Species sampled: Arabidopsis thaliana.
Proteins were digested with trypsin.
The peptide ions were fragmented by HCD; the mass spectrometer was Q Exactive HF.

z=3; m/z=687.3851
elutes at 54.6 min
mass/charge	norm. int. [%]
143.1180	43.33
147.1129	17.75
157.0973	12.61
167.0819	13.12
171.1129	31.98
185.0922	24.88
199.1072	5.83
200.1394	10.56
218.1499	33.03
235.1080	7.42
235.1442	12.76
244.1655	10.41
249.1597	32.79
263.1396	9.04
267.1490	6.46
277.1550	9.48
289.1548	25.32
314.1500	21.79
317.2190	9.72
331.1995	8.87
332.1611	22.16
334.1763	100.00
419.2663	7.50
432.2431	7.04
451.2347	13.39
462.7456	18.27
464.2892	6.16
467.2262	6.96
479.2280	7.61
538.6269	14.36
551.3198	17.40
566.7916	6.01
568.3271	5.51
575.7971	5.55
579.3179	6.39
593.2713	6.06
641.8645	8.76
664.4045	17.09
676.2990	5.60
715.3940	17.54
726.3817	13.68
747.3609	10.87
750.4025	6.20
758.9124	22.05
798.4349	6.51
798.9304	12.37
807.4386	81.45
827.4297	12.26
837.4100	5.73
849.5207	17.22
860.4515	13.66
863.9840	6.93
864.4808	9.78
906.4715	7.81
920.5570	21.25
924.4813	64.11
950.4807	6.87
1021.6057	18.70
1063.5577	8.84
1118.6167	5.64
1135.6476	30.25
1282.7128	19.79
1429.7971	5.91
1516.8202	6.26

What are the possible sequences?
GLYLPSFFNTAK[Carbamidomethyl]LSFVAK, strong

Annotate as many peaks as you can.
143.12  a2
147.11  y1
157.10  internal-PS-CO
167.08  internal-PS-H2O
171.11  b2
185.09  internal-PS
200.14  y2-H2O
218.15  y2
235.11  internal-SF
249.16  internal-LY-CO
277.16  internal-LY
314.15  internal-PSF-H2O
317.22  y3
332.16  internal-PSF
334.18  b3
464.29  y4
479.23  internal-PSFF
551.32  y5
568.33  y10++
593.27  internal-PSFFN
641.86  y11++
664.40  y6
715.39  y12++
750.40  y13-NH3++
758.91  y13++
798.43  y14-H2O++
798.93  b14++
807.44  y14++
849.52  y7
863.98  y15++
864.48  y15++ isotope
920.56  y8
1021.61  y9
1118.62  y10-NH3
1135.65  y10
1282.71  y11
1429.80  y12
1516.82  y13

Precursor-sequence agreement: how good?
The m/z calculates to 687.3787, so the error is +9.3 ppm.

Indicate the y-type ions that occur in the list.
y1, y2, y3, y4, y5, y6, y7, y8, y9, y10, y11, y12, y13, y14 and y15.

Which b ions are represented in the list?
b2, b3 and b14.